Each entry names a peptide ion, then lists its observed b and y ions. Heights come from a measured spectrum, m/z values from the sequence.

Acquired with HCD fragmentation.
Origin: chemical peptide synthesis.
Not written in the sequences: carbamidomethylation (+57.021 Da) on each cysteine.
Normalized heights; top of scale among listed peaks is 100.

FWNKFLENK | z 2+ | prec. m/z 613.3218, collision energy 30
1079.531;10 b8 / 1078.568;14 y8 / 965.488;14 b7 /
892.489;100 y7 / 836.445;17 b6 / 778.446;5 y6 /
723.361;12 b5 / 650.351;55 y5 / 576.293;33 b4 /
539.788;35 y8^2 / 503.282;24 y4 / 446.748;8 y7^2 /
390.198;24 y3 / 334.155;28 b2 / 261.156;43 y2 /
147.113;23 y1

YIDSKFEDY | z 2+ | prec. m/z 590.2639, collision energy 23
1016.457;9 y8 / 998.447;10 b8 / 903.373;100 y7 /
883.420;6 b7 / 788.346;10 y6 / 754.377;1 b6 /
701.314;3 y5 / 573.219;2 y4 / 508.732;3 y8^2 /
499.727;7 b8^2 / 479.214;2 b4 / 392.182;8 b3 /
297.108;12 y2 / 277.155;54 b2 / 182.081;16 y1

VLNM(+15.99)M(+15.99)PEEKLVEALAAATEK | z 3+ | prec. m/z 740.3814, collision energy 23
1003.992;77 y18^2 / 1002.547;31 y10 / 976.411;15 b8 /
972.494;15 b18^2 / 946.971;15 y17^2 / 903.478;100 y9 /
886.452;15 b16^2 / 873.453;15 y16^2 / 850.934;31 b15^2 /
815.415;38 b14^2 / 799.935;38 y15^2 / 774.436;46 y8 /
758.873;54 b13^2 / 723.354;46 b12^2 / 703.398;46 y7 /
658.833;62 b11^2 / 621.273;23 b5 / 609.299;77 b10^2 /
590.314;77 y6 / 552.757;15 b9^2 / 519.277;46 y5 /
448.240;23 y4 / 377.203;23 y3 / 327.203;8 b3 /
213.160;31 b2

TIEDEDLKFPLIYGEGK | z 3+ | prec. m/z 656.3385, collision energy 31
1379.757;2 y12 / 1301.662;1 b11 / 1264.730;6 y11 /
1151.646;22 y10 / 1091.526;5 b9 / 1023.551;60 y9 /
944.457;2 b8 / 933.480;6 y16^2 / 876.938;77 y15^2 /
876.483;100 y8 / 816.362;2 b7 / 812.417;19 y14^2 /
779.430;13 y7 / 754.903;13 y13^2 / 703.278;6 b6 /
690.382;8 y12^2 / 666.346;39 y6 / 632.869;8 y11^2 /
576.327;6 y10^2 / 553.262;81 y5 / 512.279;5 y9^2 /
459.209;3 b4 / 438.745;17 y8^2 / 390.198;47 y4 /
344.182;6 b3 / 333.177;10 y3 / 215.139;71 b2 /
204.134;43 y2 / 147.113;7 y1

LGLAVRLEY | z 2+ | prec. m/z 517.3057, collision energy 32
920.520;96 y8 / 863.499;32 y7 / 852.530;15 b8 /
750.414;100 y6 / 723.488;4 b7 / 679.377;52 y5 /
610.404;6 b6 / 580.309;17 y4 / 432.253;2 y7^2 /
355.234;4 b4 / 284.197;14 b3 / 182.081;14 y1 /
171.113;19 b2

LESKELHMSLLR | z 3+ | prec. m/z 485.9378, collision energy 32
998.545;23 y8 / 869.503;27 y7 / 837.446;4 b7 /
756.419;52 y6 / 700.388;3 b6 / 671.861;37 y11^2 /
619.360;86 y5 / 607.340;100 y10^2 / 587.304;7 b5 /
563.824;23 y9^2 / 528.263;2 b9^2 / 499.776;14 y8^2 /
488.319;65 y4 / 458.261;10 b4 / 435.255;13 y7^2 /
419.227;8 b7^2 / 401.287;11 y3 / 378.713;29 y6^2 /
330.166;2 b3 / 310.183;1 y5^2 / 288.203;8 y2 /
243.134;45 b2 / 175.119;30 y1

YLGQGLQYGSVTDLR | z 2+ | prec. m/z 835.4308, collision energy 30
1393.707;34 y13 / 1382.659;1 b13 / 1336.686;4 y12 /
1208.627;74 y11 / 1151.605;22 y10 / 1038.521;84 y9 /
923.462;4 b8 / 910.463;100 y8 / 760.399;8 b7 /
753.899;5 y14^2 / 747.400;92 y7 / 697.357;13 y13^2 /
690.378;16 y6 / 668.846;6 y12^2 / 632.340;8 b6 /
603.346;11 y5 / 576.306;2 y10^2 / 519.764;2 y9^2 /
519.256;9 b5 / 504.278;22 y4 / 462.235;14 b4 /
403.230;10 y3 / 334.176;15 b3 / 288.203;81 y2 /
277.155;42 b2 / 175.119;12 y1

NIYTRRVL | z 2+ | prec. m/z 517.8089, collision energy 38
807.484;45 y6 / 648.346;15 b5 / 644.420;15 y5 /
543.373;5 y4 / 460.787;25 y7^2 / 452.262;25 b7^2 /
404.245;50 y6^2 / 402.727;65 b6^2 / 391.198;10 b3 /
387.271;35 y3 / 322.714;10 y5^2 / 228.134;100 b2 /
132.102;15 y1